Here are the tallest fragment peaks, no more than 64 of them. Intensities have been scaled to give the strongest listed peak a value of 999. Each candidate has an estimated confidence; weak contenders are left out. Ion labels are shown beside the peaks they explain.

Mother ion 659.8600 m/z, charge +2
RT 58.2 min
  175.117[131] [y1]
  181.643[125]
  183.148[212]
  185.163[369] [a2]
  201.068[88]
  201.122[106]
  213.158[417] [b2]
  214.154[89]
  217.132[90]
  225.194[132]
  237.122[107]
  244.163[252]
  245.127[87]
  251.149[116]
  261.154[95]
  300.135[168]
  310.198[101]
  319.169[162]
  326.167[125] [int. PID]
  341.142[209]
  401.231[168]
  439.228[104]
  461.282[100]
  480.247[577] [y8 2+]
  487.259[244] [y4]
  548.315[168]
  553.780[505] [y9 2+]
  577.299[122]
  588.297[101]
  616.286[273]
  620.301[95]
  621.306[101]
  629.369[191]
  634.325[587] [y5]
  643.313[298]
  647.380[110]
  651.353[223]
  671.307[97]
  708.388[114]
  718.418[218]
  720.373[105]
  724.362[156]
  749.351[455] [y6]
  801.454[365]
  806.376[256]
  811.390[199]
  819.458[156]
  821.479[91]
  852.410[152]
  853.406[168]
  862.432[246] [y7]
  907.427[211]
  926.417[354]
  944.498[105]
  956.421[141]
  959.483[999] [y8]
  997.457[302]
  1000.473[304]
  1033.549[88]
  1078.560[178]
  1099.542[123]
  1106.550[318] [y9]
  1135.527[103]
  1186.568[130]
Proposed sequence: LVFPIDFPSQR
Reliability: very high
Other candidates: none close
PTMs: none | Molecular formula: C63H95N15O16 | Calculated mass: 1317.7081 Da | Error: -2.0 ppm | From protein: Signal peptidase complex subunit 1 (SPC1, P46965) | Protein's organism: Saccharomyces cerevisiae | Neutral mass: 1317.705 Da | Order not fixed by the main ion series: L1-V2, P8-Q10

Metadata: Species: Saccharomyces cerevisiae. Experimental condition: strain: BY4741; material: isolated vacuoles; genotype: vps35 deletion; time: stationary phase. For digestion, trypsin was used. Note that the data were acquired on Orbitrap Eclipse with HCD fragmentation.